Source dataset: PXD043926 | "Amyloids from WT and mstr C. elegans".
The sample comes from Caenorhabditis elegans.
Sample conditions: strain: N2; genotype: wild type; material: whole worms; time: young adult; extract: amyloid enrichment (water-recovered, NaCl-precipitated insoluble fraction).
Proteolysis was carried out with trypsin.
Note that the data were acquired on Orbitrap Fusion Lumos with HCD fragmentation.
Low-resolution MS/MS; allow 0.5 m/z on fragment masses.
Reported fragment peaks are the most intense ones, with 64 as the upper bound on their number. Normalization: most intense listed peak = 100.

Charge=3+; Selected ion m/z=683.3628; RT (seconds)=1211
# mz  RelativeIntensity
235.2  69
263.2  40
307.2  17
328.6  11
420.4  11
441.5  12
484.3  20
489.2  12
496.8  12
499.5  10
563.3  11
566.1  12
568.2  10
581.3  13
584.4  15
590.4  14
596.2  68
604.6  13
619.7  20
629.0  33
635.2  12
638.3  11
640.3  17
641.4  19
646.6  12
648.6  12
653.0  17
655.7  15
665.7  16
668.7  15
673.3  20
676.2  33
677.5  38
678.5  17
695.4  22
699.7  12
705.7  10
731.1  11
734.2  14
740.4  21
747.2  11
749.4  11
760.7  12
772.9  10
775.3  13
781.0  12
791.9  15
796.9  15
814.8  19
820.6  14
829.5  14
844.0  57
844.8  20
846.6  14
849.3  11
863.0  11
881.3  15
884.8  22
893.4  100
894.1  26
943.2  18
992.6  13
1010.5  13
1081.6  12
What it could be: {"YVVHRIQAAEADFKLC[+57.0215]K": "99%"}
Error: -0.4 ppm | Backbone bonds with an ion: 9 of 16 | Observed mass: 2047.067 Da | Stretches of unproven order: Y1-V2, R5-A8, A11-D12, F13-K14, C16-K17
What each peak is: 307.2: y2, 420.4: y3, 695.4: y5, 441.5: y7^2, 1010.5: y8, 1081.6: y9, 844.0: y14^2, 893.4: y15^2, 596.2: y15^3, 263.2: b2, 499.5: b4, 484.3: b8^2, 584.4: b10^2, 235.2: a2, 629.0: y16^3 or b16-18^3